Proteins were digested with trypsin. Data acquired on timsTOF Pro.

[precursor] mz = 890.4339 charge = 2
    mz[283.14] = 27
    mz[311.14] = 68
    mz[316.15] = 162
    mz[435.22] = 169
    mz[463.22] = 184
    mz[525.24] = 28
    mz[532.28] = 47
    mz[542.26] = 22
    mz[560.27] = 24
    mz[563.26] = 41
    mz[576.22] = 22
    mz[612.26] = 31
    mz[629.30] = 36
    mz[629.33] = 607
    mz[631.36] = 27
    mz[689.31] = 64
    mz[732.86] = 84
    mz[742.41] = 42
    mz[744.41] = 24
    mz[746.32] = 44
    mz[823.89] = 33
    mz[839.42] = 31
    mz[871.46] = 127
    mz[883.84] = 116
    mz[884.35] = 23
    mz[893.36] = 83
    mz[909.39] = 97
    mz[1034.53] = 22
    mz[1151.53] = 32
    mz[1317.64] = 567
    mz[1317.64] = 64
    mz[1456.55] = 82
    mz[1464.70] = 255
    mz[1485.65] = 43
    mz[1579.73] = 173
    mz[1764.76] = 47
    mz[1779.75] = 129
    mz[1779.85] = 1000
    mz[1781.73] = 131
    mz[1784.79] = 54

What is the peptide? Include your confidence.
TVDFPEGYEIPSGVNR
Conf.: fairly high

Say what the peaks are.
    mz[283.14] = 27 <unassigned>
    mz[311.14] = 68 <unassigned>
    mz[316.15] = 162 <b3>
    mz[435.22] = 169 <a4>
    mz[463.22] = 184 <b4>
    mz[525.24] = 28 <unassigned>
    mz[532.28] = 47 <y5>
    mz[542.26] = 22 <b5-H2O>
    mz[560.27] = 24 <b5>
    mz[563.26] = 41 <unassigned>
    mz[576.22] = 22 <unassigned>
    mz[612.26] = 31 <unassigned>
    mz[629.30] = 36 <unassigned>
    mz[629.33] = 607 <y6>
    mz[631.36] = 27 <unassigned>
    mz[689.31] = 64 <b6>
    mz[732.86] = 84 <y13^2+>
    mz[742.41] = 42 <y7>
    mz[744.41] = 24 <unassigned>
    mz[746.32] = 44 <b7>
    mz[823.89] = 33 <unassigned>
    mz[839.42] = 31 <unassigned>
    mz[871.46] = 127 <y8>
    mz[883.84] = 116 <unassigned>
    mz[884.35] = 23 <unassigned>
    mz[893.36] = 83 <unassigned>
    mz[909.39] = 97 <b8>
    mz[1034.53] = 22 <y9>
    mz[1151.53] = 32 <b10>
    mz[1317.64] = 567 <unassigned>
    mz[1317.64] = 64 <y12>
    mz[1456.55] = 82 <unassigned>
    mz[1464.70] = 255 <y13>
    mz[1485.65] = 43 <unassigned>
    mz[1579.73] = 173 <y14>
    mz[1764.76] = 47 <unassigned>
    mz[1779.75] = 129 <unassigned>
    mz[1779.85] = 1000 <parent>
    mz[1781.73] = 131 <unassigned>
    mz[1784.79] = 54 <unassigned>

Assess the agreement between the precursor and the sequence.
The calculated m/z equals 890.4310; accordingly, the error equals +3.2 ppm.

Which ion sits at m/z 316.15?
m/z 316.15 is labelled b3, which refers to the first 3 residues (TVD), charge 1+.

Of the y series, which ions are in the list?
y5, y6, y7, y8, y9, y12, y13 and y14.

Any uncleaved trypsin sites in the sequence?
Missed cleavages: none.